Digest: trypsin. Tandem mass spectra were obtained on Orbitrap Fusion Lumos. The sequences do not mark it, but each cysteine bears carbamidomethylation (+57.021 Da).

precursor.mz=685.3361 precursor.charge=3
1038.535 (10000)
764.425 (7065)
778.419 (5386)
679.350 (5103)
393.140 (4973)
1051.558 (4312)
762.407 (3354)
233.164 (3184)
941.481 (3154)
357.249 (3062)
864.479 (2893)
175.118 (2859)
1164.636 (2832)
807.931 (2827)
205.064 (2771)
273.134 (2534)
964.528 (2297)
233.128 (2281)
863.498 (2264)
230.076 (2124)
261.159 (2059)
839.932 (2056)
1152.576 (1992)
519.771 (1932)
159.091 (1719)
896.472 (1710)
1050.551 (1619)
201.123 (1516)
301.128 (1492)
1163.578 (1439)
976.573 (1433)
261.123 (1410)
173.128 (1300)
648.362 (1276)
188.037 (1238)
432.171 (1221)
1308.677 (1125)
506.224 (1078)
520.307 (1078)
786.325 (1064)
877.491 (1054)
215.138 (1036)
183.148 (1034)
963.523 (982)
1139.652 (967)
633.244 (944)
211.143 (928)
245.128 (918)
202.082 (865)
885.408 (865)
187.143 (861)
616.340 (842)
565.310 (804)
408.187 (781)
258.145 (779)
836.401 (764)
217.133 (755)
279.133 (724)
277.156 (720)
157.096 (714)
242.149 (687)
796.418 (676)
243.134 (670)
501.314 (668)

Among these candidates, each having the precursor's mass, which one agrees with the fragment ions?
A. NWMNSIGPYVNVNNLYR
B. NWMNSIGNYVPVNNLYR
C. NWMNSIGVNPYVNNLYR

Choice C, NWMNSIGVNPYVNNLYR. Matching b and y ions: 8 for A, 8 for B and 12 for C.

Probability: 99%
Peaks accounted for:
  175.118 y1 +R
  565.310 y4 +NLY
  679.350 y5 +N
  778.419 y6 +V
  941.481 y7 +Y
  1038.535 y8 +P
  519.771 y8++
  1152.576 y9 +N
  1308.677 y11 +GV
  301.128 b2 +NW
  432.171 b3 +M
  633.244 b5 +NS
  786.325 b7-NH3
  273.134 a2
  258.145 int(SIG)
  159.091 immonium W